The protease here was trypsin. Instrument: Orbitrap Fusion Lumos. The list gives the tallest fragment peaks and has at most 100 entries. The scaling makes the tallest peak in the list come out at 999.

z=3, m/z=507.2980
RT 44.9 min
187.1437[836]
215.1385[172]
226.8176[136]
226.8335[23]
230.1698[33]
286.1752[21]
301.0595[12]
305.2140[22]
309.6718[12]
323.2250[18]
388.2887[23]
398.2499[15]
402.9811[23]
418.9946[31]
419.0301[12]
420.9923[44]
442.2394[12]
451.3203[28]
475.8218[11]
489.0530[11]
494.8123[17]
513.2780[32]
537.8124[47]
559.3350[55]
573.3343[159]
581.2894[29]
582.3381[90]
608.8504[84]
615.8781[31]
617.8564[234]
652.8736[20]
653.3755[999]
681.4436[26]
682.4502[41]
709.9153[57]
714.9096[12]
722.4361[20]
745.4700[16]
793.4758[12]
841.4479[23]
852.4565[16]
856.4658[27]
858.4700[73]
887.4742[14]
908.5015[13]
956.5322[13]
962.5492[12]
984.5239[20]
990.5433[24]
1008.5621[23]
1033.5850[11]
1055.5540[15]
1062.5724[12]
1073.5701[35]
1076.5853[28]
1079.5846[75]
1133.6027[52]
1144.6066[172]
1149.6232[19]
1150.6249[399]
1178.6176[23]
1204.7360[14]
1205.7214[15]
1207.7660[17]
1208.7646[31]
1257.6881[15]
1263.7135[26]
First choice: TLAAVRDAK[+304.2071]EAA
Confidence: high
PTMs: a TMTpro tag on K9
Formula: C59[13C]7H115N17[15N]2O21
Precursor mass error: +2.1 ppm
Matched intensity: 59%
Cleavages seen: 8 of 11
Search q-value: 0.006
Order not shown by the fragments: V5-R6, E10-A12
Labelled peaks: y4 (722.44); y5 (793.48); y6 (908.50); y8++ (582.34); y9++ (617.86); y10++ (653.38); y11++ (709.92); b2 (215.14); b3 (286.18); b9++ (615.88); y8-H2O++ (573.33); y9-H2O++ (608.85); a2 (187.14); int. AAVR (398.25); int. AVRD (442.24); intact tag (305.21)